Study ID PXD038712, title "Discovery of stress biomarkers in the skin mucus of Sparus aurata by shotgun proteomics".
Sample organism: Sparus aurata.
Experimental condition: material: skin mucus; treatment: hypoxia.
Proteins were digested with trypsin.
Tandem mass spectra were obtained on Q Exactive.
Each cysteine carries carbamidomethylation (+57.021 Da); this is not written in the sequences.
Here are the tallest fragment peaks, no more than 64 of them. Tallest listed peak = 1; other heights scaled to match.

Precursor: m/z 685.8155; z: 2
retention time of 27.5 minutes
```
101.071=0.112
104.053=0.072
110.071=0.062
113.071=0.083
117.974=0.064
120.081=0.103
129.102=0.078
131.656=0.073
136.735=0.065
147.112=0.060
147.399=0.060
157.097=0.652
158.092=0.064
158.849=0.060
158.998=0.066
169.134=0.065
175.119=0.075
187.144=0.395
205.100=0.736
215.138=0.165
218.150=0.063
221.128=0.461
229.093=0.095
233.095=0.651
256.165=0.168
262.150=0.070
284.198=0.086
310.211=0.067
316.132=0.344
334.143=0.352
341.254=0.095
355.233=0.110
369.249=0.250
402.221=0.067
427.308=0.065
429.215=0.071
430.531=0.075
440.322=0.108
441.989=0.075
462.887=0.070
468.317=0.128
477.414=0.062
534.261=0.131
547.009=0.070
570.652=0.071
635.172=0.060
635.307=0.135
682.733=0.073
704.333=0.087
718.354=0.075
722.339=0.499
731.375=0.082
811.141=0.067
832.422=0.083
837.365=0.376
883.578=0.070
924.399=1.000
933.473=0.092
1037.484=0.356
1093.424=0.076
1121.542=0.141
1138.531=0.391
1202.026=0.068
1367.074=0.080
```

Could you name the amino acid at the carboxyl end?
Arginine (R).

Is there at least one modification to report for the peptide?
No.

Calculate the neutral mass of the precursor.
First m/z − 1.00728, then × 2: 1369.616 Da.

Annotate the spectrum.
104.053 imm. M; 158.092 y1-NH3; 175.119 y1; 187.144 internal-TL-CO; 205.100 a2; 215.138 internal-TL; 233.095 b2; 262.150 y2; 316.132 b3-H2O; 334.143 b3; 429.215 b4-H2O; 534.261 b5; 635.307 y6; 704.333 y7-H2O; 722.339 y7; 837.365 b8; 924.399 y9; 1037.484 y10; 1138.531 y11

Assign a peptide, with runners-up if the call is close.
TMTLSDSTNTGSR, probability 99%

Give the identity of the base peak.
That peak, m/z 924.399, is y9: the last 9 residues (SDSTNTGSR), charge 1+.

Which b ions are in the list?
b2, b3, b5 and b8.

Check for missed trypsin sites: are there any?
None were missed.